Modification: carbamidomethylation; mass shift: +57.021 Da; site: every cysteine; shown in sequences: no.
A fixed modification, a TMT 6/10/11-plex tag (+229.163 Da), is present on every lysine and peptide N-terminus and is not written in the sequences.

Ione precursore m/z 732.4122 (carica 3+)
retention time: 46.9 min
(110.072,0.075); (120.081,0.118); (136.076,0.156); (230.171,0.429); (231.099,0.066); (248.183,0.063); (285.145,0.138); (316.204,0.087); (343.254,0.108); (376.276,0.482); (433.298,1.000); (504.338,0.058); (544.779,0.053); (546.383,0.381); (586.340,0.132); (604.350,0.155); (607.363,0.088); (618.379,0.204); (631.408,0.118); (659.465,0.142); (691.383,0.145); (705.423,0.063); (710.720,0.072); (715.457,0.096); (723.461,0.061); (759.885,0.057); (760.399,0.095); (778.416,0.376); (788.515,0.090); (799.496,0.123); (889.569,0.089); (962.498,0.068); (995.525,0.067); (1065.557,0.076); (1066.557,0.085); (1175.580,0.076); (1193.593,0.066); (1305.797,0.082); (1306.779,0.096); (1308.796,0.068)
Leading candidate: TSSVSSPSSGSLTELLGK - 0.99
Cleavages seen: 11 of 17
Peak labels: [(376.276, "y1+"), (433.298, "y2+"), (546.383, "y3+"), (659.465, "y4+"), (788.515, "y5+"), (889.569, "y6+"), (604.350, "b4+"), (691.383, "b5+"), (778.416, "b6+"), (962.498, "b8+"), (1193.593, "b11+"), (586.340, "b4-H2O+"), (760.399, "b6-H2O+"), (1175.580, "b11-H2O+"), (231.099, "internal TE"), (230.171, "cleaved tag")]

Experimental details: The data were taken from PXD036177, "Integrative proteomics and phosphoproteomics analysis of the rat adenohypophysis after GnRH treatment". The sample comes from Rattus norvegicus. Conditions of this sample: material: adenohypophysis; multiplexed conditions: negative control and GnRH (gonadorelin) treated. Protein cleavage by trypsin. MS instrument: Q Exactive HF | fragmentation: HCD.